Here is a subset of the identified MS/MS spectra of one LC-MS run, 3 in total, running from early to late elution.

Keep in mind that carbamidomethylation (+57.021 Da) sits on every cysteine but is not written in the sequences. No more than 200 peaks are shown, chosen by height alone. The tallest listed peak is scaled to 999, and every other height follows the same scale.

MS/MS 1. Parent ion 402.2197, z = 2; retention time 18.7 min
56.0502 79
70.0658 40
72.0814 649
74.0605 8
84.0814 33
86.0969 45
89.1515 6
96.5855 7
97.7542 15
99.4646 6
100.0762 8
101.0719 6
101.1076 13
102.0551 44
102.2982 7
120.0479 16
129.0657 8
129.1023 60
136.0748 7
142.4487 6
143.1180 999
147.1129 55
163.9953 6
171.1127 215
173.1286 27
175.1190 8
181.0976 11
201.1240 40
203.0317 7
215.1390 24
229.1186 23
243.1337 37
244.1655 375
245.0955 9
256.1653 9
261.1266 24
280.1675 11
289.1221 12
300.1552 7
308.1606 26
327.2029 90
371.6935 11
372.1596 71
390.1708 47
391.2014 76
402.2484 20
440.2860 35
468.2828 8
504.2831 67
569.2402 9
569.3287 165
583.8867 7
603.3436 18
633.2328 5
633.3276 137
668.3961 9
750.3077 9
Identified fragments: imm P 70.0658; imm V 72.0814; imm K-NH3 84.0814; imm L/I 86.0969; imm K 101.1076; imm E 102.0551; y1-H2O 129.1023; a2 143.1180; y1 147.1129; b2 171.1127; internal VE-CO 201.1240; internal EI-CO 215.1390; internal VE 229.1186; internal EI 243.1337; y2 244.1655; internal M(+15.99)P 245.0955; internal IM(+15.99) 261.1266; b3 300.1552; y5-H2O++ 308.1606; y3-CH4SO 327.2029; internal EIM(+15.99)-H2O 372.1596; internal EIM(+15.99) 390.1708; y3 391.2014; y4-CH4SO 440.2860; y4 504.2831; y5-CH4SO 569.3287; y5 633.3276; y6-CH4SO 668.3961
Call: AVEIM(+15.99)PK [99%]
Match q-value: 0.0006; Species: Canis lupus

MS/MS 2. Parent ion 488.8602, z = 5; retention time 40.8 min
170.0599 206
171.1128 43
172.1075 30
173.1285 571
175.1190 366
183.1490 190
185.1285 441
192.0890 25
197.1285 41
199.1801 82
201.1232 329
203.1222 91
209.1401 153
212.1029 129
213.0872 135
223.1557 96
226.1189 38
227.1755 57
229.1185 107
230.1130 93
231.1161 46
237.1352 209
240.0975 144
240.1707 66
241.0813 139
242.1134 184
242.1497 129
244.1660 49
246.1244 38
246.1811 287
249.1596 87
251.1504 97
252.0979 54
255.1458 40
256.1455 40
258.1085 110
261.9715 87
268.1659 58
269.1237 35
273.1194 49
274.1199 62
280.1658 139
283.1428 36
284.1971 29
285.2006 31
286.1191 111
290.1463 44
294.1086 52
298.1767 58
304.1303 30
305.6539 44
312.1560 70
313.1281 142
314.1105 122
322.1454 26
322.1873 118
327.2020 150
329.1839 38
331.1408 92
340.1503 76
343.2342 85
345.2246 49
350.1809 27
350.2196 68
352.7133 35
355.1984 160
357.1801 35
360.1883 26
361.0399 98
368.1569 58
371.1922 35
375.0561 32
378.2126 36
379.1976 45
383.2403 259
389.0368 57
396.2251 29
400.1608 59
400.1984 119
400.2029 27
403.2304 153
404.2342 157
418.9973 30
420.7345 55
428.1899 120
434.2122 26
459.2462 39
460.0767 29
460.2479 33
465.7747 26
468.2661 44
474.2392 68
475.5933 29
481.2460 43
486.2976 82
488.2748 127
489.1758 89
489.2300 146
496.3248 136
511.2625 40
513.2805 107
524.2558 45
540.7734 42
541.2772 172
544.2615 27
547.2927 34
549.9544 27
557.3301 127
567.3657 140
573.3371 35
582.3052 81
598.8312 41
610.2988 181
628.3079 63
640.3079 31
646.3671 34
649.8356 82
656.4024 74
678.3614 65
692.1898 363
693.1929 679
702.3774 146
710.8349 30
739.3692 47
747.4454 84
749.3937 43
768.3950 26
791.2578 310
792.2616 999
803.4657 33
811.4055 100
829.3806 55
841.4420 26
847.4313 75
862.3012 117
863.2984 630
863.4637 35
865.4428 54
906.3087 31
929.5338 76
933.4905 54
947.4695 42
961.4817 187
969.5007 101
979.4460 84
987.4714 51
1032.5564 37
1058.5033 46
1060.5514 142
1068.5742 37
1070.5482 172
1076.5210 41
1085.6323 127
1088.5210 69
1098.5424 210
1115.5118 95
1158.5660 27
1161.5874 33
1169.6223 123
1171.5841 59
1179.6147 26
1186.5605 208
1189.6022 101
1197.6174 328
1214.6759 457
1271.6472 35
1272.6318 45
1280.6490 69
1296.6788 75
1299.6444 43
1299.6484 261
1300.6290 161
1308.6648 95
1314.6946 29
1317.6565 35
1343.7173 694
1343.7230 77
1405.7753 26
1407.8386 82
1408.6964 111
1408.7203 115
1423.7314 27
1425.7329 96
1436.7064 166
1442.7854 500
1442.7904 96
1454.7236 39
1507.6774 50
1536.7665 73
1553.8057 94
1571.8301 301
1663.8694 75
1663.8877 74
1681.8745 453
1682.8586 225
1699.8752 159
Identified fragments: internal SGP 242.1134; a2 246.1244; y2 246.1811; internal GPL 268.1659; b2 274.1199; internal PLS-H2O 280.1658; internal PLS 298.1767; b3-H2O 313.1281; internal HAL 322.1873; internal SLQ 329.1839; b3 331.1408; internal LHV 350.2196; y6++ 352.7133; internal SGPL 355.1984; internal QEV 357.1801; internal LQE 371.1922; y3 383.2403; a4 400.1984; b4 428.1899; internal PQHA 434.2122; internal HALH 459.2462; y4 496.3248; internal ERPQ 511.2625; a5 513.2805; b5 541.2772; y5 567.3657; y10-H2O++ 598.8312; b6-H2O 610.2988; b6 628.3079; y14-H2O++ 841.4420; y8 929.5338; y9 1085.6323; y10 1214.6759; y11 1343.7173; y12 1442.7854; y13-H2O 1553.8057; y13 1571.8301; y14-H2O 1681.8745; y14 1699.8752
Call: WSGPLSLQEVEERPQHALHVK [99%]
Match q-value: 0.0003

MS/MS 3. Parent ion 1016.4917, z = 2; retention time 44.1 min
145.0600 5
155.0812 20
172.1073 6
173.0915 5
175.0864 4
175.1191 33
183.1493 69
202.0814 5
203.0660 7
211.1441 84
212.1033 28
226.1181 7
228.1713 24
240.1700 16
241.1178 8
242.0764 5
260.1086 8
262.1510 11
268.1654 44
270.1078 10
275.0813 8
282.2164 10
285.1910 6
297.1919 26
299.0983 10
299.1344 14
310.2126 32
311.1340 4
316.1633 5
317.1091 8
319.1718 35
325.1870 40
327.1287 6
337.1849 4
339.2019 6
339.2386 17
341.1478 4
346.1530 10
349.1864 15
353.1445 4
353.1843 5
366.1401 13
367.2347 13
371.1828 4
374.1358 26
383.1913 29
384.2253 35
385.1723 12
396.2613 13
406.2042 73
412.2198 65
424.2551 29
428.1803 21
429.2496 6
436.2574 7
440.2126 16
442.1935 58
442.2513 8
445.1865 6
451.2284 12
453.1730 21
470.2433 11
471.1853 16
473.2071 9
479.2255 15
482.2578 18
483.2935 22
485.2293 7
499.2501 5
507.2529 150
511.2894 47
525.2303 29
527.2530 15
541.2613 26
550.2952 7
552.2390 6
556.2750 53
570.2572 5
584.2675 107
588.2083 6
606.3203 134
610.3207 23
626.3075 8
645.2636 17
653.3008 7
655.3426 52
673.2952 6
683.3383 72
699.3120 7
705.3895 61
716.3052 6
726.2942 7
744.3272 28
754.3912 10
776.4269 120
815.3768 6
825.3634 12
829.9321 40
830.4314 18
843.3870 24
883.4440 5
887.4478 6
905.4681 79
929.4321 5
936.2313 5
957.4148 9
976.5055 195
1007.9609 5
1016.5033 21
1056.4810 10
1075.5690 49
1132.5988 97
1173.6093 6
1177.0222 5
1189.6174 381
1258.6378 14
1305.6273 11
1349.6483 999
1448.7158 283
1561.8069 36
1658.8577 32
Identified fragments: a2 145.0600; internal GP 155.0812; y1 175.1191; internal PL-CO 183.1493; internal SGG 202.0814; internal DS 203.0660; internal PL 211.1441; internal GGP 212.1033; b3-H2O 242.0764; internal VC 260.1086; y2 262.1510; internal GPL 268.1654; internal CGG 275.0813; b4-H2O 299.0983; internal SGGP 299.1344; internal PLV 310.2126; b4 317.1091; y3 319.1718; internal GGPL 325.1870; internal GPLV 367.2347; y4 406.2042; b6-H2O 453.1730; internal PLVC 470.2433; b6 471.1853; y5 507.2529; a7 556.2750; b7 584.2675; y6 606.3203; a8 655.3426; b8 683.3383; y7 705.3895; y8 776.4269; b9-H2O 825.3634; y17++ 829.9321; y17++ 13C 830.4314; y9 905.4681; b11 957.4148; y10 976.5055; b12 1056.4810; y11 1075.5690; y12 1132.5988; y13 1189.6174; y14 1349.6483; y15 1448.7158; y16 1561.8069; y17 1658.8577
Call: GDSGGPLVCGGVAEAVVTSGSR [99%]
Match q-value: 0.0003; Species: Canis lupus

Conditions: Organism: Canis lupus familiaris. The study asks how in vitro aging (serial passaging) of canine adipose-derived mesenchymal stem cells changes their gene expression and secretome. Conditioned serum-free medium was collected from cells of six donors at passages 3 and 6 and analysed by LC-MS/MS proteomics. The sample: strain: adipose-derived mesenchymal stem cells; material: secretome (conditioned culture medium); health: healthy donor; medium: serum-free DMEM low glucose, 48 h; extract: TCA/deoxycholate protein precipitation, trypsin digest. The proteins had been digested by trypsin. The instrument used was Q Exactive Plus.